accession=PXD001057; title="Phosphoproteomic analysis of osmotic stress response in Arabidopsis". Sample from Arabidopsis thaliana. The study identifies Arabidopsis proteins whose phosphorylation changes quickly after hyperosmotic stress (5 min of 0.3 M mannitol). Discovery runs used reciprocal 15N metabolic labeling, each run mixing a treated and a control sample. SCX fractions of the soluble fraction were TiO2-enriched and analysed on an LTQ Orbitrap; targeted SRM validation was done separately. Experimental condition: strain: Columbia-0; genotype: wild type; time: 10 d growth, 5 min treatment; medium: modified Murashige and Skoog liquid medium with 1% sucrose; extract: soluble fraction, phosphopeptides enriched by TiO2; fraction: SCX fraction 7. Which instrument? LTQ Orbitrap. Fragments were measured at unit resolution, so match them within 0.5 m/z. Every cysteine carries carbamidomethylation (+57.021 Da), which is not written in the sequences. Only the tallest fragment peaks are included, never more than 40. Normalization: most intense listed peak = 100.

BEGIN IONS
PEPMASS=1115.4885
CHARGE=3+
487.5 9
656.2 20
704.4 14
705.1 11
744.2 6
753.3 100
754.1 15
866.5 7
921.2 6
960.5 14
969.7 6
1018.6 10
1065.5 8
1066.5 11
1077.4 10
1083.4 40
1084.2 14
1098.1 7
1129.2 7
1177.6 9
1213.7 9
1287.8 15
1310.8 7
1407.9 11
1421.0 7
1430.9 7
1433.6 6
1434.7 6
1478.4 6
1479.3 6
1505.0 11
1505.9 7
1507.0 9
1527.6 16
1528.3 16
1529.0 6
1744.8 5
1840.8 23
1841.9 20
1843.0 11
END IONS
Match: unassigned
Neutral mass: 3343.444 Da